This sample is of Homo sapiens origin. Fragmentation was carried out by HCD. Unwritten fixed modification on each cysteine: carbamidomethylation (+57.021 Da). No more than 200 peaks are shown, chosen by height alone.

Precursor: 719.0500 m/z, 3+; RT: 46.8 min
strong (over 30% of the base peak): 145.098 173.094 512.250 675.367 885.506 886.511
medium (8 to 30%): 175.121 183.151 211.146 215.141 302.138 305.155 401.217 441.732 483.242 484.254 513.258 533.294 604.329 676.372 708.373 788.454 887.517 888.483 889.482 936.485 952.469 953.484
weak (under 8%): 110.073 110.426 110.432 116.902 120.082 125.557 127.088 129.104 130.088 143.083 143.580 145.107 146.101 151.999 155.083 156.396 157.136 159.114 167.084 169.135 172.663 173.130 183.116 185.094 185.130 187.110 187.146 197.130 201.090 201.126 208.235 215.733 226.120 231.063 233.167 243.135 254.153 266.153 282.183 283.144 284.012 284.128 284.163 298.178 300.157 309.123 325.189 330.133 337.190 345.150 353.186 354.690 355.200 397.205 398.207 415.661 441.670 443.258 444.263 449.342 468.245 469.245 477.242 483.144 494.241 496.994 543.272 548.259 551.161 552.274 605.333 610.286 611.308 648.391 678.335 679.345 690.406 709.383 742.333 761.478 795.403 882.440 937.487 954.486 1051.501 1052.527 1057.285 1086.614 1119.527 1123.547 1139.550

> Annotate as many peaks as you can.
y1 +R at 175.121, y4 +LNM at 533.294, y5 +A at 604.329, y6 +A at 675.367, y7 +L at 788.454, y8 +P at 885.506, y8++ at 443.258, b2 +PG at 155.083, b3 +A at 226.120, b4 +G at 283.144, b7 +SAA at 512.250, b9 +PV at 708.373, b10 +S at 795.403, b11 +S at 882.440, b7-H2O at 494.241, b14-H2O at 1139.550, a2 at 127.088, a7 at 484.254, internal PVS-H2O at 266.153, internal PLA at 282.183, internal PVS at 284.163, internal SLP at 298.178, internal APVS at 355.200, b7 13C at 513.258, y5 13C at 605.333, y6 13C at 676.372, b9 13C at 709.383, y8 13C at 886.511, y8 13C2 at 887.517

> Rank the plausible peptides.
PGAGSAAPVSSTSSLPLAALNMR (0.99)